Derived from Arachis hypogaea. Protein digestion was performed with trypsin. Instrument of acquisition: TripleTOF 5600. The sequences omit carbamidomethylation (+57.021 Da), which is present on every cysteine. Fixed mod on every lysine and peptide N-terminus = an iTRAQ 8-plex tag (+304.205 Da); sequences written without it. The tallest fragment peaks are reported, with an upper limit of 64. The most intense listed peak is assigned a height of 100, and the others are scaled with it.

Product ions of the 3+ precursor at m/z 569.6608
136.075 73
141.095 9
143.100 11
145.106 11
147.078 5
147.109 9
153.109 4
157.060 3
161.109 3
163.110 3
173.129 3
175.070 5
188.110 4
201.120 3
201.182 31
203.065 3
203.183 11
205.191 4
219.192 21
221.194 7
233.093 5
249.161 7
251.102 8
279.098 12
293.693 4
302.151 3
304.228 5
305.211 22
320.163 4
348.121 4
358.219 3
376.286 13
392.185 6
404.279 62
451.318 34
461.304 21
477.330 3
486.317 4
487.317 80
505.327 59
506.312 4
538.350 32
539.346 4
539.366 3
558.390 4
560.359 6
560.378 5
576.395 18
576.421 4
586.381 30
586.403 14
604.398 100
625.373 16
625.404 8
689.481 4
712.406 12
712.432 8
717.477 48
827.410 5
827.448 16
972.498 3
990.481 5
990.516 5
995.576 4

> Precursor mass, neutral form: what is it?
1705.961 Da [(m/z − 1.00728) × 3].

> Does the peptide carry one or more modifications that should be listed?
Negative.

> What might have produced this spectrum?
VTVIYDSSSK [99%]

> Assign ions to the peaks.
Imm-Y at 136.075 | internal SS-H2O at 157.060 | internal SS at 175.070 | internal DS at 203.065 | internal YD-CO at 251.102 | internal YD at 279.098 | cleaved tag at 305.211 | a1 at 376.286 | internal IYD at 392.185 | b1 at 404.279 | y1 at 451.318 | a2 at 477.330 | b2-H2O at 487.317 | b2 at 505.327 | y2 at 538.350 | a3 at 576.395 | b3-H2O at 586.381 | b3 at 604.398 | y3 at 625.373 | a4 at 689.481 | y4 at 712.406 | b4 at 717.477 | y5 at 827.448 | y6-H2O at 972.498 | y6 at 990.516 | b6 at 995.576

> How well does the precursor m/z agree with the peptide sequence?
With a calculated m/z of 569.6643, the error comes to -6.2 ppm.

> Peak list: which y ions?
y1, y2, y3, y4, y5 and y6.

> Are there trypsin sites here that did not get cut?
No missed cleavages.